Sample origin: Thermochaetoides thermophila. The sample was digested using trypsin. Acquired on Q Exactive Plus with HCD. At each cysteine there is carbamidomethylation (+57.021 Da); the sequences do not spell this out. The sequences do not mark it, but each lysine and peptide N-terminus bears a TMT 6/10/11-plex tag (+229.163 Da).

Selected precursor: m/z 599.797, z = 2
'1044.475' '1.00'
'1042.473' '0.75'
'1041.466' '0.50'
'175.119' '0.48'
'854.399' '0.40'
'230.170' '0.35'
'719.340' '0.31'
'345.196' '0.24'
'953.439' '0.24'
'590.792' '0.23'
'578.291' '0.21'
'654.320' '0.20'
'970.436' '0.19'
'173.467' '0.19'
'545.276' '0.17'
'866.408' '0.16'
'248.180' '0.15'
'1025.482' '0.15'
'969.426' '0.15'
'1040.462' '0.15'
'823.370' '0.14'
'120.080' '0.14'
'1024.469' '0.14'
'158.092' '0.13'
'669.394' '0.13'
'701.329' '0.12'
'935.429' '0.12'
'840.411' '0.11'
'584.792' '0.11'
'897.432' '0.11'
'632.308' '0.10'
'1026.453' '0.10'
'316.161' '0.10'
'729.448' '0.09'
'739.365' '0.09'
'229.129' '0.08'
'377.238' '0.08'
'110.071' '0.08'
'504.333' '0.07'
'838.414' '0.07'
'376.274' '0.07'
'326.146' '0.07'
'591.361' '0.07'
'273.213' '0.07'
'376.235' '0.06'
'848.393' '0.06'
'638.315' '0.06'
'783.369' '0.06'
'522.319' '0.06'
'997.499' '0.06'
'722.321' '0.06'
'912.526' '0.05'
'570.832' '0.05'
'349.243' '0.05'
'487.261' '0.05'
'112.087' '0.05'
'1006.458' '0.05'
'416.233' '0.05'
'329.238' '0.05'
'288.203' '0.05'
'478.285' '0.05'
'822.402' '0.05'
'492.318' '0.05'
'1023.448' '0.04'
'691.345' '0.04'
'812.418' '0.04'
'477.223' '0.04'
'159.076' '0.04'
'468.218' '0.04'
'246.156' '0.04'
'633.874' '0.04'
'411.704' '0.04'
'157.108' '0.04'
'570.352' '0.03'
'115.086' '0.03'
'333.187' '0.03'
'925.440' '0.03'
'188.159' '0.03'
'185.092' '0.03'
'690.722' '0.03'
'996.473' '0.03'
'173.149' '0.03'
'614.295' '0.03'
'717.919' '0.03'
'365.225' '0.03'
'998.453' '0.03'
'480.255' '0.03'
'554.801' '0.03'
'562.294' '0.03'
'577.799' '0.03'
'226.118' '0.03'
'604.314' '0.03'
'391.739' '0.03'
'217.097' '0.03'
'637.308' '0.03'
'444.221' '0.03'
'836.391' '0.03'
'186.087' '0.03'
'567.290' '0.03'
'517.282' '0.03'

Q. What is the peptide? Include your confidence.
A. DAESSFSAR 99%

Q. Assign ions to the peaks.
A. 175.119 [y1], 854.399 [y8], 230.170 [whole tag], 719.340 [b5], 345.196 [b1], 953.439 [b7], 590.792 [parent-18^2], 654.320 [y6], 545.276 [b3], 866.408 [b6], 120.080 [immonium F], 1024.469 [b8], 158.092 [y1-17], 701.329 [b5-18], 935.429 [b7-18], 632.308 [b4], 316.161 [y3-17], 229.129 [y2-17], 838.414 [a6], 848.393 [b6-18], 783.369 [y7], 112.087 [immonium R-17], 1006.458 [b8-18], 416.233 [b2], 691.345 [a5], 246.156 [y2], 157.108 [y1-18], 333.187 [y3], 925.440 [a7], 614.295 [b4-18], 480.255 [y4], 604.314 [a4], 836.391 [y8-18], 567.290 [y5], 517.282 [a3]

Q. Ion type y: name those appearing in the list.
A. y1, y2, y3, y4, y5, y6, y7 and y8.

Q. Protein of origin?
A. Protein PBN1 (CTHT_0022750, G0S4G7, Chaetomium thermophilum), residues 255 to 263.

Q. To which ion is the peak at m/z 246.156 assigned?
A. For m/z 246.156, the assignment is y2: the last 2 residues (AR), charge 1+.